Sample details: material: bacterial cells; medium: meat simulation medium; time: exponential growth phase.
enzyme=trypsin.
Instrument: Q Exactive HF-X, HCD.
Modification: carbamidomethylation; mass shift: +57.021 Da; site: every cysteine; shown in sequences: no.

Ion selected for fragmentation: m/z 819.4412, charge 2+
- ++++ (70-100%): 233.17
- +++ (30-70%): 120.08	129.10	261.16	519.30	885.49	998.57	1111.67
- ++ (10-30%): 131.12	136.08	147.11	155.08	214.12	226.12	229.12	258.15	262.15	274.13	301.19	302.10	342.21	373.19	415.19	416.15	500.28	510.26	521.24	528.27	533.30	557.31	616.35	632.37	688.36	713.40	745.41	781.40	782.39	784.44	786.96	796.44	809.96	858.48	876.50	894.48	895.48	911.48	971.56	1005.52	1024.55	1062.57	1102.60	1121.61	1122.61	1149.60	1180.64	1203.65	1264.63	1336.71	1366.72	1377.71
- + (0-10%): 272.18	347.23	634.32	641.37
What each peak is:
mz,ion
147.11,y1 +K
347.23,y3 +TV
533.30,y5 +GE
632.37,y6 +V
876.50,y8 +MI
1062.57,y10 +GE
1149.60,y11 +S
1264.63,y12 +D
1377.71,y13 +L
261.16,b2 +FI
129.10,y1-H2O
858.48,y8-H2O
233.17,a2
342.21,int(ILD)
120.08,imm(F)
Putative peptide: FILDSGEMIVGETVK, 99%
Modified residues: none; Molecular formula: C73H120N16O24S; Precursor error: +18.1 ppm; Explained intensity: 33%; Protein match: ABC-F family ATP-binding cassette domain-containing protein (RAK27_17765, A0AAW9KBI4); Organism: Carnobacterium maltaromaticum; Observed mass: 1636.868 Da
Further peaks fit a co-eluting peptide: LCYTMLLENGLNAK (2+, m/z 820.42): b2 274.13, y6 616.35, y9 971.56, y10 1102.60, y11 1203.65, y12 1366.72